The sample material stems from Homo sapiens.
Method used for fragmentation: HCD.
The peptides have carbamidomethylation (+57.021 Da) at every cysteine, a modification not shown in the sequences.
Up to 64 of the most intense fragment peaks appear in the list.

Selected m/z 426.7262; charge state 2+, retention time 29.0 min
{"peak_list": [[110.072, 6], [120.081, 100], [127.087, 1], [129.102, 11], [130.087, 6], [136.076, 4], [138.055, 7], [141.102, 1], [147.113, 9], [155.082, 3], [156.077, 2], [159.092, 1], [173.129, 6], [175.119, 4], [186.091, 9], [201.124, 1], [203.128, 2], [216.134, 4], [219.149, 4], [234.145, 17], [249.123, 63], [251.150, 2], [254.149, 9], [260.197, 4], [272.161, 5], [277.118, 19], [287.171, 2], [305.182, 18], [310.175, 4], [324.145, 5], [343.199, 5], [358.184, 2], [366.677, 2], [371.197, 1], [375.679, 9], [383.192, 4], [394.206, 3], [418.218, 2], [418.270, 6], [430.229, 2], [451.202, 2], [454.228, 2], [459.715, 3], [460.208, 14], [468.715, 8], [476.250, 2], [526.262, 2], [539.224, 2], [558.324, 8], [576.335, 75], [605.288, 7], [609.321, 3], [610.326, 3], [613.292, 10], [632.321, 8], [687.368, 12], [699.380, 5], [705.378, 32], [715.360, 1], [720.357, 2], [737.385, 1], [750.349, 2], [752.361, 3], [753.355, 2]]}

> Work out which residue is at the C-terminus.
K, lysine.

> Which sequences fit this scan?
FEGTIASK
Est. probability: 99%

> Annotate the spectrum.
y1 +K = 147.11; y2 +S = 234.15; y3 +A = 305.18; y4 +I = 418.27; y6 +GT = 576.34; y7 +E = 705.38; b2 +FE = 277.12; y1-H2O = 129.10; y1-NH3 = 130.09; y2-H2O = 216.13; y3-H2O = 287.17; y4-NH3(2+) = 201.12; y6-H2O = 558.32; y7-H2O = 687.37; a2 = 249.12; precursor-NH3(2+) = 418.22; internal-GTI-H2O = 254.15; internal-GTI = 272.16; internal-GTIA = 343.20; immonium F = 120.08

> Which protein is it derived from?
Coatomer subunit alpha (COPA, P53621), residues 818 to 825.

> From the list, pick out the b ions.
b2.